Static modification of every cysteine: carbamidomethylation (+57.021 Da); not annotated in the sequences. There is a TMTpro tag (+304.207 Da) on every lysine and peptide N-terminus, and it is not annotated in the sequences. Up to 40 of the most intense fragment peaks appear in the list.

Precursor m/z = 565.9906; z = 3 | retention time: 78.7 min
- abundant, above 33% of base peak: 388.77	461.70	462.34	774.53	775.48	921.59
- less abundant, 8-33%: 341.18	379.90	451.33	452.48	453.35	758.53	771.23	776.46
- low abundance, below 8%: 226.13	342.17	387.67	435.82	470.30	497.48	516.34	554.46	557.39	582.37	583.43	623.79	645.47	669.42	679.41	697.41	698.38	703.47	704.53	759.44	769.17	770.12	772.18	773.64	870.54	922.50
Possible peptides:
  IGDLAPQDMK - 0.99
Formula: C62[13C]14H128N14[15N]4O22S | Calculated monoisotopic mass: 1694.9522 Da | Mass error: -1.3 ppm | Bonds covered: 5 of 9 | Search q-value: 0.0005 | Protein's organism: Homo sapiens | Order taken from the database: I1-L4, P6-Q7
What each peak is:
- 461.70: y5 2+
- 774.53: b5
- 451.33: y1
- 582.37: y2
- 697.41: y3
- 497.48: y6 2+
- 583.43: y2 isotope
- 703.47: b4
- 698.38: y3 isotope
- 679.41: y3-H2O
- 226.13: y1 2+

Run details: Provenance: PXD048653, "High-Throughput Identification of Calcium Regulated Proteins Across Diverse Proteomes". Source organism: Homo sapiens. Conditions of this sample: strain: HEK293T; material: cell lysate, soluble fraction after heating; treatment: thermal gradient 42-62 °C (PISA); fraction: 3. Proteins were cut into peptides with trypsin. Instrument: Orbitrap Eclipse; fragmentation: CID. Fragment m/z values are accurate only to about 0.5.